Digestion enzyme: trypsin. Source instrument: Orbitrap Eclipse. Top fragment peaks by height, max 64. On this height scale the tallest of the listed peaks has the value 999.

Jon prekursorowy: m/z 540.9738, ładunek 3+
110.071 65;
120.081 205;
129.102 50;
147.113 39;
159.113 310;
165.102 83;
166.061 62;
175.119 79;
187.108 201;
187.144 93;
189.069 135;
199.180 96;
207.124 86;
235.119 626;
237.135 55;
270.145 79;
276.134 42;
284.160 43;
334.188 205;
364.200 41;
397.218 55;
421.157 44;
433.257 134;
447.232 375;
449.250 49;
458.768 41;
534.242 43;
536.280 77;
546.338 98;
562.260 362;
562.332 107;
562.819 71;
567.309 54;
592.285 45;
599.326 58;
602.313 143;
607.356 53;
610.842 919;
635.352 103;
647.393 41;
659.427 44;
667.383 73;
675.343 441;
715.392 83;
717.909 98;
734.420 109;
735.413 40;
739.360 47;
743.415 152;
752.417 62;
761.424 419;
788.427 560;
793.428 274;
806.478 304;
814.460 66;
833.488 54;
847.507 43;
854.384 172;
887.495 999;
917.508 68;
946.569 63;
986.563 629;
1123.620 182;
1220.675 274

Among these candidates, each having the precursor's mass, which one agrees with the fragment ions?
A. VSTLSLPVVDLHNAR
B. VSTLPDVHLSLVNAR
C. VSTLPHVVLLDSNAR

Candidate C: VSTLPHVVLLDSNAR. b and y ions that find a matching peak: 7 for A, 8 for B and 18 for C.

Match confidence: firm
Ion assignments:
110.071 imm H
159.113 a2
175.119 y1
187.108 b2
207.124 int PH-CO
235.119 int PH
237.135 int HV
270.145 b3-H2O
334.188 int PHV
433.257 int PHVV
447.232 y4
449.250 int TLPH
546.338 int PHVVL
562.260 y5
607.356 a6
610.842 y11++
635.352 b6
659.427 int PHVVLL
667.383 y12++
675.343 y6
715.392 b14-NH3++
717.909 y13++
734.420 b7
752.417 y14-H2O++
761.424 y14++
788.427 y7
833.488 b8
887.495 y8
946.569 b9
986.563 y9
1123.620 y10
1220.675 y11